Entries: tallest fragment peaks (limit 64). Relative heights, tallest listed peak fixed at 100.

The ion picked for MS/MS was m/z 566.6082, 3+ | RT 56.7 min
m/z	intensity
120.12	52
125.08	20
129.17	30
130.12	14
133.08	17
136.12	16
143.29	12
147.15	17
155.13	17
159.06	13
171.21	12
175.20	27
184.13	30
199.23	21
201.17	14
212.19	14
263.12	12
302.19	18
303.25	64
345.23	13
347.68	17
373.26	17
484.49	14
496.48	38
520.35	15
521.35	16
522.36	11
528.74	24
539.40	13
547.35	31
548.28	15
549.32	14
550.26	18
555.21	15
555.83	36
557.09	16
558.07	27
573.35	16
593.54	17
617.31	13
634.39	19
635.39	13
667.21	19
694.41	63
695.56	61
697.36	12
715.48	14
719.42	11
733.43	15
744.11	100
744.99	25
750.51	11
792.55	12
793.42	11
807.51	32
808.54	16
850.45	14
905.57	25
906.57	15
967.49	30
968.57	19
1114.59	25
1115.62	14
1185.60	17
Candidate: NPPGFAFC(cam)IFEDKR
P(correct): 99%
Formula: C78H112N20O21S | Calculated monoisotopic mass: 1696.8032 Da | Error: -0.2 ppm | Neutral mass: 1696.803 Da | Order not shown by the fragments: P3-G4, E11-D12
Peak assignments: 120.12 (immonium F), 175.20 (y1), 184.13 (a2), 212.19 (b2), 303.25 (y2), 347.68 (y5++), 484.49 (y7++), 496.48 (y12+++), 547.35 (y4), 548.28 (y4 iso1), 558.07 (y8++), 593.54 (y9++), 667.21 (y10++), 694.41 (y5), 744.11 (y12++), 792.55 (y13++), 807.51 (y6), 808.54 (y6 iso1), 967.49 (y7), 968.57 (y7 iso1), 1114.59 (y8), 1115.62 (y8 iso1), 1185.60 (y9)

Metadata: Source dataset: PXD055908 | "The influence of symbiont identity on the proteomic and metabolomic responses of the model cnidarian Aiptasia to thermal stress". Organism(s): Exaiptasia diaphana. The sample: material: host tissue fraction (symbionts removed). For digestion, trypsin was used. The measurements used Orbitrap Fusion Lumos as the mass spectrometer and HCD for fragmentation. Fragment m/z values are accurate only to about 0.5.